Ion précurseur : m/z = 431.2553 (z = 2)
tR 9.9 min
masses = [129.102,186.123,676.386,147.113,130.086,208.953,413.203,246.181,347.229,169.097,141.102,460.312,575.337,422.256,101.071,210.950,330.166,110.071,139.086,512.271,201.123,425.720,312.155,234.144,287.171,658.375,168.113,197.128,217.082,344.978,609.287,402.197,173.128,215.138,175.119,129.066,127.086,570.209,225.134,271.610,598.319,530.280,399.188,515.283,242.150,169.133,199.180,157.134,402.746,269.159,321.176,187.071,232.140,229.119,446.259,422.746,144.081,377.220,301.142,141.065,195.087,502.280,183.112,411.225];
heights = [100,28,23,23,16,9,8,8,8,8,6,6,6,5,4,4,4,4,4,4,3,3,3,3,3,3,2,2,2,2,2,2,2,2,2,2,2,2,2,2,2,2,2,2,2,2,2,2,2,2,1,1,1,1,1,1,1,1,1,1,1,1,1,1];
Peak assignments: y1-H2O 129.102; y1-NH3 130.086; y1 147.113; b2-H2O 168.113; b2-NH3 169.097; internal-TV-CO 173.128; internal-TV-H2O 183.112; b2 186.123; internal-IT-H2O 197.128; internal-TV 201.123; internal-IT 215.138; internal-TD 217.082; internal-DI 229.119; y2 246.181; b3-H2O 269.159; b3 287.171; internal-TDI-H2O 312.155; internal-TDI 330.166; y3 347.229; b4 402.197; y7^2 402.746; precursor-NH3^2 422.746; y4 460.312; b5 515.283; y5 575.337; b6-H2O 598.319; y6-H2O 658.375; y6 676.386
Top candidate: GKTDITVK, near certain
Formula: C37H68N10O13 | Calculated mass: 860.4967 Da | Precursor mass error: -0.8 ppm | Backbone bonds with an ion: 7 of 7 | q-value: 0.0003 | From protein: Apolipoprotein B-100 (apoba, A0A1S3SQ44) | Location: 3429-3436 | Measured neutral mass: 860.496 Da | Order not shown by the fragments: none

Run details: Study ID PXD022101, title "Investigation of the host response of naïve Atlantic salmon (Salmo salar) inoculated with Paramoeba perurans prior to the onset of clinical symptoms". Organism(s): Salmo salar. Recorded for this sample: material: blood serum. The protein sample was treated with trypsin for digestion. Fragmentation by HCD; spectra measured on Q Exactive.